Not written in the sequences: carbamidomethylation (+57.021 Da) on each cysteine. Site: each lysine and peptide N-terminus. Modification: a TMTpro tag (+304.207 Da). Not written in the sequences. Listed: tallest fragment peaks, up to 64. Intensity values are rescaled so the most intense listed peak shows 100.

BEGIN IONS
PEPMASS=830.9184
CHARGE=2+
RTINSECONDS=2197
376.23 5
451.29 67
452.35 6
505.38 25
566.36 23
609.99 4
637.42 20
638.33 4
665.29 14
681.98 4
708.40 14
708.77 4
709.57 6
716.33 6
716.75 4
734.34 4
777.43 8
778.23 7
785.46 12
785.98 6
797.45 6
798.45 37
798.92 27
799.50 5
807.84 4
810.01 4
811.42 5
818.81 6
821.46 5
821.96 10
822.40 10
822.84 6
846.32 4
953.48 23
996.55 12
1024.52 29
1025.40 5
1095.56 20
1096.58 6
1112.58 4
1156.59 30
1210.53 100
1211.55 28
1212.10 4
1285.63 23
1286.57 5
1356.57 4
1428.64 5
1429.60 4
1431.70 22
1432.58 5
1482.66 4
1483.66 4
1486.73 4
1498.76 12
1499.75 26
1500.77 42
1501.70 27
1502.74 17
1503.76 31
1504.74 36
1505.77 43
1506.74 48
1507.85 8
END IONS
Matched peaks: 376.23 is b1; 451.29 is y1; 452.35 is y1 isotope; 505.38 is b2; 566.36 is y2; 637.42 is y3; 638.33 is y3 isotope; 665.29 is b3; 708.40 is y4; 797.45 is a4; 821.96 is parent-H2O++; 953.48 is b5; 996.55 is y6; 1024.52 is b6; 1025.40 is b6 isotope; 1095.56 is b7; 1096.58 is b7 isotope; 1156.59 is y7; 1210.53 is b8; 1211.55 is b8 isotope; 1285.63 is y8; 1286.57 is y8 isotope
Putative IDs:
- AECCQAADK [confident, 99%]
PTMs: only the fixed ones
Molecular formula: C55[13C]14H115N15[15N]4O23S2
Precursor mass error: +1.0 ppm
Intensity explained: 47%
Bonds covered: 7 of 8
Observed mass: 1659.822 Da

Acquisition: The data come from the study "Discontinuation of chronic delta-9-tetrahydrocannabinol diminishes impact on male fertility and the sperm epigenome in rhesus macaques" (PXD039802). The sample derives from Macaca mulatta. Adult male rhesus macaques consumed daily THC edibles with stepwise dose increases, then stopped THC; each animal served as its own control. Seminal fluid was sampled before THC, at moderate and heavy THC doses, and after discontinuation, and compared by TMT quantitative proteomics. Recorded for this sample: run type: fraction series; material: seminal fluid; mixed conditions: pre-THC, moderate THC, heavy THC and post-discontinuation samples plus pooled reference. Digestion enzyme: trypsin. These spectra were measured on Orbitrap Fusion. Expect fragment mass errors of up to 0.5 m/z.